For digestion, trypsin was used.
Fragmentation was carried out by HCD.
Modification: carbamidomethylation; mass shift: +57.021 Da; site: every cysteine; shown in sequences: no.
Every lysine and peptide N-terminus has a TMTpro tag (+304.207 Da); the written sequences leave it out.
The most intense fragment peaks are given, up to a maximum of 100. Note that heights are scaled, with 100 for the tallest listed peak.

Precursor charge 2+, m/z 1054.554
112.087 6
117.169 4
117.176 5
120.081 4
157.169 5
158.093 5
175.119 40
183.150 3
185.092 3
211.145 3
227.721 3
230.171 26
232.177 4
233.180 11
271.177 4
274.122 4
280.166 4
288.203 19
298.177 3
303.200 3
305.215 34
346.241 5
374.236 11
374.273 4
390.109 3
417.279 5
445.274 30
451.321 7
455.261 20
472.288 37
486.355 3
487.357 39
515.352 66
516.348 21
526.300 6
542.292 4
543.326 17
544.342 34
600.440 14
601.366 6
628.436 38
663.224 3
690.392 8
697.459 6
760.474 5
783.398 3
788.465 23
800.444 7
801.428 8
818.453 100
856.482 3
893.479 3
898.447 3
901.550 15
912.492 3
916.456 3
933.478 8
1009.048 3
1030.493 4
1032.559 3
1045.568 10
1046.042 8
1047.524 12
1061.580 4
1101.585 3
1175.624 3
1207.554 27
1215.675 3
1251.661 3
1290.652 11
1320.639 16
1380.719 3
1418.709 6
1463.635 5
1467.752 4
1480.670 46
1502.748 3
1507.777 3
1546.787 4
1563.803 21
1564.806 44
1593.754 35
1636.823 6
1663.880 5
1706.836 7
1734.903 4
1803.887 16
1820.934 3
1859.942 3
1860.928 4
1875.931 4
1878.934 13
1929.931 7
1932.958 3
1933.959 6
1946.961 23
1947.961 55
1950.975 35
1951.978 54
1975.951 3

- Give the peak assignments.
  - 175.119: y1
- 288.203: y2
- 472.288: y4
- 543.326: y5
- 690.392: y6
- 818.453: y7
- 933.478: y8
- 1047.524: y9
- 1207.554: y10
- 1320.639: y11
- 1480.670: y12
- 1593.754: y13
- 1706.836: y14
- 515.352: b2
- 628.436: b3
- 788.465: b4
- 901.550: b5
- 1061.580: b6
- 1175.624: b7
- 1290.652: b8
- 1418.709: b9
- 1636.823: b11
- 158.093: y1-NH3
- 271.177: y2-NH3
- 455.261: y4-NH3
- 526.300: y5-NH3
- 800.444: y7-H2O
- 801.428: y7-NH3
- 916.456: y8-NH3
- 1030.493: y9-NH3
- 1463.635: y12-NH3
- 1803.887: b13-NH3
- 374.273: a1
- 487.357: a2
- 600.440: a3
- 760.474: a4
- 1046.042: p-NH3^2
- 185.092: internal-PS
- 274.122: internal-IC
- 280.166: internal-PSL-H2O
- 298.177: internal-PSL
- 390.109: internal-CND
- 112.087: imm. R-NH3
- 120.081: imm. F
- 305.215: cleaved tag

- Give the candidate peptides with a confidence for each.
  PIICICNDQFAPSLR - very strong, 99%

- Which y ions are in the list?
  y1, y2, y4, y5, y6, y7, y8, y9, y10, y11, y12, y13 and y14.

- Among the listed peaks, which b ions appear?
  b2, b3, b4, b5, b6, b7, b8, b9 and b11.

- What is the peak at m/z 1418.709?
  The ion observed at m/z 1418.709 is b9. It represents the first 9 residues (PIICICNDQ), charge 1+.